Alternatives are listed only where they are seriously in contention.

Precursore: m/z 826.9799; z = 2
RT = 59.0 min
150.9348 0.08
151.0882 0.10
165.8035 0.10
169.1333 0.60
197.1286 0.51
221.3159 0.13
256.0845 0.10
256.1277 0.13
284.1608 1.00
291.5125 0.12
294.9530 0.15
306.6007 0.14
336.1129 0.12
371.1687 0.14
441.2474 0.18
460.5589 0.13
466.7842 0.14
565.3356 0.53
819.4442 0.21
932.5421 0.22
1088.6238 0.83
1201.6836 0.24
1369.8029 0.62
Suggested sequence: PVSPALGVLQLHFFK
Confidence: 0.90
Molecular formula: C81H125N19O18 | Monoisotopic mass: 1651.9450 Da | Precursor mass error: +0.2 ppm | Bonds covered: 6 of 14 | Taxon: Homo sapiens
Assigned peaks: 284.1608 b3, 1088.6238 y9, 1369.8029 y12, 169.1333 a2, 565.3356 b6, 197.1286 b2, 932.5421 y7, 819.4442 y6, 441.2474 y3, 256.1277 internal-SPA

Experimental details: The sample material stems from Homo sapiens. How were the ions fragmented? By HCD.